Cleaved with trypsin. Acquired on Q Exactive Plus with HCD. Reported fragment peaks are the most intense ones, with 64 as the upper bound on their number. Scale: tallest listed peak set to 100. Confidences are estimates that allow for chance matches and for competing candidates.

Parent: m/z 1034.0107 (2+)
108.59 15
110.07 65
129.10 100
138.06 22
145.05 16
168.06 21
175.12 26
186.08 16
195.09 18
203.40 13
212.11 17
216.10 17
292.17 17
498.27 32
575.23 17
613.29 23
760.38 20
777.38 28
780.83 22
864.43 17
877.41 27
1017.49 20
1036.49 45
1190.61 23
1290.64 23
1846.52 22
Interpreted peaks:
110.07  Imm-H
498.27  y5
777.38  b7
877.41  y8
1190.61  b12
1290.64  y13
613.29  y6
760.38  b7-NH3
1017.49  b10-NH3
195.09  internal GH
216.10  internal SQ
864.43  b8
292.17  b2
Top candidate: KYSQGNVSAVGVTYDGHTAL
Match confidence: probable
Next best: none
Chemical formula: C90H139N25O31
Calculated mass: 2066.0069 Da
Error: -0.0 ppm
Precursor neutral mass: 2066.007 Da
Peptide ends: one end was not made by the enzyme
Order not shown by the fragments: K1-Y2, S3-V7, A9-V12, T13-Y14, G16-L20